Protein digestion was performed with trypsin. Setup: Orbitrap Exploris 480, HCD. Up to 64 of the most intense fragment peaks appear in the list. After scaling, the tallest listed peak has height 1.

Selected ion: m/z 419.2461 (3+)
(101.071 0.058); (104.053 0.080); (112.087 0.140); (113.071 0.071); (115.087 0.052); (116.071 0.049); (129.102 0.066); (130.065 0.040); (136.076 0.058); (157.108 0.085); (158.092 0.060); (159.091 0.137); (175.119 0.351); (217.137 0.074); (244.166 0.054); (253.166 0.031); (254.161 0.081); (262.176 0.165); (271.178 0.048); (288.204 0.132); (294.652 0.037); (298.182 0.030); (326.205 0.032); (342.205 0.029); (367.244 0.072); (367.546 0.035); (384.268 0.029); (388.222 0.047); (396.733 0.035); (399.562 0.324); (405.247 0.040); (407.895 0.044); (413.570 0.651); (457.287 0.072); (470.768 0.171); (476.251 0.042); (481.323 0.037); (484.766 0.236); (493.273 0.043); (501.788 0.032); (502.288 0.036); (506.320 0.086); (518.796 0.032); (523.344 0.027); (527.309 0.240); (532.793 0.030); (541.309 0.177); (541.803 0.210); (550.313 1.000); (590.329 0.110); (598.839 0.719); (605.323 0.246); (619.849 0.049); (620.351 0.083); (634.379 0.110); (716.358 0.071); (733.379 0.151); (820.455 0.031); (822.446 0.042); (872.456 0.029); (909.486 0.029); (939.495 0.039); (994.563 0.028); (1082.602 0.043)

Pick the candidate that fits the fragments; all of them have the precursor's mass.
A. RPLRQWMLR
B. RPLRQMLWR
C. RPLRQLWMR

A, namely RPLRQWMLR. Matching the b and y ions to the spectrum gives 13 for A, 11 for B and 11 for C.

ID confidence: high, 99%
Peak identities: 101.07 imm. Q, 104.05 imm. M, 112.09 imm. R-NH3, 157.11 y1-H2O, 158.09 y1-NH3, 159.09 imm. W, 175.12 y1, 254.16 b2, 262.18 b4++, 271.18 y2-NH3, 288.20 y2, 294.65 y4-NH3++, 326.21 b5++, 367.24 b3, 413.57 p-NH3+++, 476.25 b7-NH3++, 484.77 b7++, 493.27 y7-NH3++, 501.79 y7++, 502.29 y7++ isotope, 506.32 b4-NH3, 523.34 b4, 532.79 b8-NH3++, 541.31 b8++, 541.80 y8-NH3++, 550.31 y8++, 605.32 y4, 634.38 b5-NH3, 716.36 y5-NH3, 733.38 y5, 820.46 b6-NH3, 872.46 y6-NH3, 1082.60 y8-NH3